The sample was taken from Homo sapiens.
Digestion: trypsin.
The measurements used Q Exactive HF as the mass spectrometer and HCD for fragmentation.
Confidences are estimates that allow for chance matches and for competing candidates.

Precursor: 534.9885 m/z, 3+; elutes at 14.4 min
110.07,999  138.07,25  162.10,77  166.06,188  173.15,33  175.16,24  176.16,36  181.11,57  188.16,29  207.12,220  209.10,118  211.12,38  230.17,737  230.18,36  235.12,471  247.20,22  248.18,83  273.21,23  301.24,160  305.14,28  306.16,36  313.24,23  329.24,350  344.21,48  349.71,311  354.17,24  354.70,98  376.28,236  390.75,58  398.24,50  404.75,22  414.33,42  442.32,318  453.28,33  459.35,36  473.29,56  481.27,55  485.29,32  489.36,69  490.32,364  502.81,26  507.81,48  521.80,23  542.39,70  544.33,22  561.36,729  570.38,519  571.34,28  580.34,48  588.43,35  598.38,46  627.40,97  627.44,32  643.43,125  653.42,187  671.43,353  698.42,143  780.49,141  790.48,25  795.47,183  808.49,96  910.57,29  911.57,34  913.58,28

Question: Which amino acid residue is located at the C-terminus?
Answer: Lysine (K).

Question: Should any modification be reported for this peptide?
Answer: Yes (a TMT 6/10/11-plex tag on the N-terminus and a TMT 6/10/11-plex tag on K10).

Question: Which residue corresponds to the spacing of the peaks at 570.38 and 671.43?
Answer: Observed 101.05, residue mass 101.05, matched to threonine (T).

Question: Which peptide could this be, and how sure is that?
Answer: (tmt)-VIQTHPHANK(tmt) (prob. 0.99)

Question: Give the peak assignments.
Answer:
| m/z | ion |
|---|---|
| 110.07 | imm. H |
| 181.11 | int HA-CO |
| 207.12 | int HP-CO |
| 209.10 | int HA |
| 230.17 | whole tag |
| 235.12 | int HP |
| 301.24 | a1 |
| 306.16 | int PHA |
| 329.24 | b1 |
| 349.71 | y4^2 |
| 376.28 | y1 |
| 398.24 | y5^2 |
| 404.75 | b5^2 |
| 414.33 | a2 |
| 442.32 | b2 |
| 453.28 | b6^2 |
| 473.29 | y2-NH3 |
| 490.32 | y2 |
| 521.80 | b7^2 |
| 542.39 | a3 |
| 544.33 | y3-NH3 |
| 561.36 | y3 |
| 570.38 | b3 |
| 643.43 | a4 |
| 653.42 | b4-H2O |
| 671.43 | b4 |
| 698.42 | y4 |
| 780.49 | a5 |
| 790.48 | b5-H2O |
| 795.47 | y5 |
| 808.49 | b5 |

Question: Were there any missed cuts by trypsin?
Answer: Count: 0.